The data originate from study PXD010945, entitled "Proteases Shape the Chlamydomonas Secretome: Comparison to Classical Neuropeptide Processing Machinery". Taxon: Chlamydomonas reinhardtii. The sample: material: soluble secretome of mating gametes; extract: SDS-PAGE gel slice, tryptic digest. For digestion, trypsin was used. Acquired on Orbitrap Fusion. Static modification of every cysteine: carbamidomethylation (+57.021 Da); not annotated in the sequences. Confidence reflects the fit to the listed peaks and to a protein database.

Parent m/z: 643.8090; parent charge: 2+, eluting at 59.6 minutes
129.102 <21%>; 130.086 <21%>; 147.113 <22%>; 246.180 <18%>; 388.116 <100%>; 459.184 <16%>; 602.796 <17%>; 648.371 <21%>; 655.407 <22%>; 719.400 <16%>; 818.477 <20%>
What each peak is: y1 at 147.113, y2 at 246.180, y6 at 648.371, y7 at 719.400, y1-H2O at 129.102, y1-NH3 at 130.086, y8-CH4SO at 818.477, b3-NH3 at 388.116
Interpretation: QEM(ox)YAAM(ox)LAVK (0.90)
Mods: oxidation on M3 and oxidation on M7
Molecular formula: C55H91N13O18S2
Intensity explained: 81%
Neutral mass: 1285.603 Da
Residues whose order the peaks leave open: Q1-Y4, A6-A9